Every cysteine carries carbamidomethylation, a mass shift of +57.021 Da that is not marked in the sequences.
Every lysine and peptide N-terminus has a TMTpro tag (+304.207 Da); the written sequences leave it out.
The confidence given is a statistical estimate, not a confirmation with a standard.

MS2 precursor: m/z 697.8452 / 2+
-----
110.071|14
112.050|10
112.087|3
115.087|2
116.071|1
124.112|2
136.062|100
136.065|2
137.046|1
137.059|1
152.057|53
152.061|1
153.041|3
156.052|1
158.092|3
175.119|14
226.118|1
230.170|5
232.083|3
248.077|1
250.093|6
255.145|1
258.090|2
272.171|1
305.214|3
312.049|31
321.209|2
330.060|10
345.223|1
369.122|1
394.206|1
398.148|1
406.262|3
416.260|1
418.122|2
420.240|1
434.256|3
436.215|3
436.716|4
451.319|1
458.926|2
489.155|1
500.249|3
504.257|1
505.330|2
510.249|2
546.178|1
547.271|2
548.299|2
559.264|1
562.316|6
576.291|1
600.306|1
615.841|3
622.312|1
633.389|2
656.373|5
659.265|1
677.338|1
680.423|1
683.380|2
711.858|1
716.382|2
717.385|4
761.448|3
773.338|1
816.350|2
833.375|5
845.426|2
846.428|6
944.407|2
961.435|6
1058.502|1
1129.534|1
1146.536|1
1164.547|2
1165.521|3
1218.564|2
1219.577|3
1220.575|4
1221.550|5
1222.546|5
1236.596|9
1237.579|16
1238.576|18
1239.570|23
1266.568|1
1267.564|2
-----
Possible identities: {"EQPCCAGLR": "highly likely, 90%"}
Modified residues: only the fixed ones
Monoisotopic mass: 1393.6767 Da
Intensity explained: 12%
Organism: Homo sapiens
Neutral mass: 1393.676 Da
Residues whose order the peaks leave open: P3-C4, G7-L8
Peaks accounted for: y1 at 175.119 | y3 at 345.223 | y4 at 416.260 | y5 at 576.291 | y7 at 833.375 | y8 at 961.435 | b1 at 434.256 | b2 at 562.316 | b8 at 1220.575 | y1-NH3 at 158.092 | y5-NH3 at 559.264 | y7-NH3 at 816.350 | y8-NH3 at 944.407 | a1 at 406.262 | imm. R-NH3 at 112.087 | intact tag at 305.214

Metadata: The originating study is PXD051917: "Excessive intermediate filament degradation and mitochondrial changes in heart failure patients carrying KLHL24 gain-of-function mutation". Organism(s): Homo sapiens. The study asks how a gain-of-function mutation in the ubiquitin ligase adaptor KLHL24 causes heart failure. It compares patient-derived induced pluripotent stem cell cardiomyocytes carrying the mutation with gene-repaired isogenic controls by TMT proteomics, and patient left ventricle tissue with control tissue by label-free proteomics. The digestion used trypsin. Recorded with HCD fragmentation (instrument: Orbitrap Exploris 480).